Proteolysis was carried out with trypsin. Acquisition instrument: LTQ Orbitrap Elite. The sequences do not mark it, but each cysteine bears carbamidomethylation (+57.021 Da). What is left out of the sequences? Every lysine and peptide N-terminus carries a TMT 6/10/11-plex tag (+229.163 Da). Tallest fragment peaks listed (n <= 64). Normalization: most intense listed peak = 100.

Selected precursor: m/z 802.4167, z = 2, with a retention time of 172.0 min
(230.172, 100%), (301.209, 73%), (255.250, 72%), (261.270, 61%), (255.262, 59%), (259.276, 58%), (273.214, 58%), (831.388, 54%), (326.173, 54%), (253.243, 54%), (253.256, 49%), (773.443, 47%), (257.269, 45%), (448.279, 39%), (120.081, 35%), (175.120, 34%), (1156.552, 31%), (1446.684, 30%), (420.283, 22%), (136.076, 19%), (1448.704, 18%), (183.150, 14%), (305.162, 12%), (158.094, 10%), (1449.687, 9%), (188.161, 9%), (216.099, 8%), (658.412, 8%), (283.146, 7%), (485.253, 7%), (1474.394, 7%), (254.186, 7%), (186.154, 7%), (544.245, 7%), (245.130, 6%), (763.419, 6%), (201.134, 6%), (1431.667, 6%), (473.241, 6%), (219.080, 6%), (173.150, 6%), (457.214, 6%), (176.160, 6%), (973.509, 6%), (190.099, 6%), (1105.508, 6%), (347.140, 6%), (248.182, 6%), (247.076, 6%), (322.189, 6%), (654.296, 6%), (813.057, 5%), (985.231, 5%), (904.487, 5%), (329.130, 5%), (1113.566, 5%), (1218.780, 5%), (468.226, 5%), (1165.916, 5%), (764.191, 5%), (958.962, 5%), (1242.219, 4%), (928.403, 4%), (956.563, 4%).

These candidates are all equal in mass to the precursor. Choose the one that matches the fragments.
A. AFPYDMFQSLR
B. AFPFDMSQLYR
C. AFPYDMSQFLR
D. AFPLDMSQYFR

Option D.

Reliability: 99%
Marked peaks: y1 at 175.120, y2 at 322.189, y3 at 485.253, y6 at 831.388, y9 at 1156.552, b1 at 301.209, b2 at 448.279, b4 at 658.412, b5 at 773.443, b6 at 904.487, y1-17 at 158.094, y2-17 at 305.162, y3-17 at 468.226, y7-18 at 928.403, b7-18 at 973.509, a1 at 273.214, a2 at 420.283, int(PLD) at 326.173, int(MSQ-18) at 329.130, int(MSQ) at 347.140, int(PLDM) at 457.214, int(FPLD) at 473.241, int(PLDMS) at 544.245, imm(F) at 120.081, imm(Y) at 136.076, whole tag at 230.172